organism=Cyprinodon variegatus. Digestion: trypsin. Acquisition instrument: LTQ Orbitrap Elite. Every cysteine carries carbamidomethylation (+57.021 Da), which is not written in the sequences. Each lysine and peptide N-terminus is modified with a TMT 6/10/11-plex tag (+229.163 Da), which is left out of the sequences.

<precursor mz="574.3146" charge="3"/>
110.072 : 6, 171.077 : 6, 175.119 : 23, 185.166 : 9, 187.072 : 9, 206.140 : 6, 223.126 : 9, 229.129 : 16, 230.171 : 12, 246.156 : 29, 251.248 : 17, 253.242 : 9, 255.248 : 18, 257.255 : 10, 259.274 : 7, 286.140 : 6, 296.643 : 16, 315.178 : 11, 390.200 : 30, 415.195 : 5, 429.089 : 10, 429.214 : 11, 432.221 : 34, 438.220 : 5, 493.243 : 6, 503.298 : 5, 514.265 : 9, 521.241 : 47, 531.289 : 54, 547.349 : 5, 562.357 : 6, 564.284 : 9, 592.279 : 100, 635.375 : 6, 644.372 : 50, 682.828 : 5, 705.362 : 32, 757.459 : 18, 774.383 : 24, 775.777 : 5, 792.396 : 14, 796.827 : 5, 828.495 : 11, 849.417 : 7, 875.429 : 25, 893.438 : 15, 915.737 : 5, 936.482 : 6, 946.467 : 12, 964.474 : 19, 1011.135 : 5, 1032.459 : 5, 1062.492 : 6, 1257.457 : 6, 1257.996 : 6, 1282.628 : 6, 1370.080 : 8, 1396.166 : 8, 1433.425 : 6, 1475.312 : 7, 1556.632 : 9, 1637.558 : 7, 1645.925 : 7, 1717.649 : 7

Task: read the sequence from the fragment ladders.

Since the precursor at m/z 574.3146 has charge 3+, its neutral mass is 1719.922 Da.

The y series is read from the C-terminus and starts from water plus a proton (19.018):
y1 175.119: +156.101 = R
y2 246.156: +71.037 = A
y(n) 432.221: +186.065 = perhaps W, or A + D, or E + G (order unknown)
y(n) 531.289: +99.068 = V
y(n) 644.372: +113.083 = L/I
y(n) 757.459: +113.087 = L/I
y(n) 828.495: +71.036 = A
MH+ exceeds the last y ion by 892.43, corresponding to an unread stretch

For the b series, read from the N-terminus and start from a proton (1.007):
b1 390.200: +389.193 = C(+57.02) with the terminal +229.16
b2 521.241: +131.041 = M
b3 592.279: +71.038 = A
b4 705.362: +113.083 = L/I
b5 792.396: +87.034 = S
b6 893.438: +101.042 = T
b7 964.474: +71.036 = A

That gives CMALSTALLV[gap 186.065]AR; these steps do not settle the rest. Leu and Ile weigh the same, so both are written L.

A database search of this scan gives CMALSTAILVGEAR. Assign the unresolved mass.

186.065: GE, 186.064 by calculation
Whole peptide: calculated 1719.921 Da, measured 1719.922.

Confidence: near certain, 99%
Identified fragments: 175.119 -> y1; 246.156 -> y2; 432.221 -> y4; 531.289 -> y5; 644.372 -> y6; 757.459 -> y7; 828.495 -> y8; 390.200 -> b1; 521.241 -> b2; 592.279 -> b3; 705.362 -> b4; 792.396 -> b5; 893.438 -> b6; 964.474 -> b7; 229.129 -> y2-NH3; 415.195 -> y4-NH3; 514.265 -> y5-NH3; 774.383 -> b5-H2O; 875.429 -> b6-H2O; 946.467 -> b7-H2O; 493.243 -> a2; 564.284 -> a3; 936.482 -> a7; 187.072 -> internal-GE; 286.140 -> internal-VGE; 230.171 -> tag ion